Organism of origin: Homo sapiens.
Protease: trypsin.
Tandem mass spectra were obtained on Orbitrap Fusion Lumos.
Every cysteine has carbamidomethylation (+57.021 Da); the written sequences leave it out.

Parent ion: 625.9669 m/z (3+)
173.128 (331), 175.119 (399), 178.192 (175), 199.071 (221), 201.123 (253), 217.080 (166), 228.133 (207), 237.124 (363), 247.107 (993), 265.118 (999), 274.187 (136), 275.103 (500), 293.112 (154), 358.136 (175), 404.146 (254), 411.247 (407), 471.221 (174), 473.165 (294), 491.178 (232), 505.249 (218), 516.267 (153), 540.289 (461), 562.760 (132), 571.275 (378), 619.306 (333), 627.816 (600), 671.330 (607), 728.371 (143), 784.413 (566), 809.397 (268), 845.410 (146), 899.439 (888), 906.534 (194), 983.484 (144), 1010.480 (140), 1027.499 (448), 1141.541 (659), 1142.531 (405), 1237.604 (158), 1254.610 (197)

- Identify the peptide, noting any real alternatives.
    EYESILNQDLMEHVR, probability 99%

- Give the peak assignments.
  internal-SI-CO = 173.128, y(1) = 175.119, internal-ES-H2O = 199.071, internal-SI = 201.123, internal-ES = 217.080, internal-LN = 228.133, a(2) = 265.118, y(2) = 274.187, b(2)-H2O = 275.103, b(2) = 293.112, internal-NQD = 358.136, b(3)-H2O = 404.146, y(3) = 411.247, internal-LNQD = 471.221, b(4)-H2O = 491.178, y(8)-H2O++ = 505.249, y(4) = 540.289, y(9)-NH3++ = 562.760, y(9)++ = 571.275, y(10)-NH3++ = 619.306, y(10)++ = 627.816, y(5) = 671.330, y(6) = 784.413, y(7) = 899.439, y(8)-NH3 = 1010.480, y(8) = 1027.499, y(9) = 1141.541, y(10)-NH3 = 1237.604

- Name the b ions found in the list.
  b2.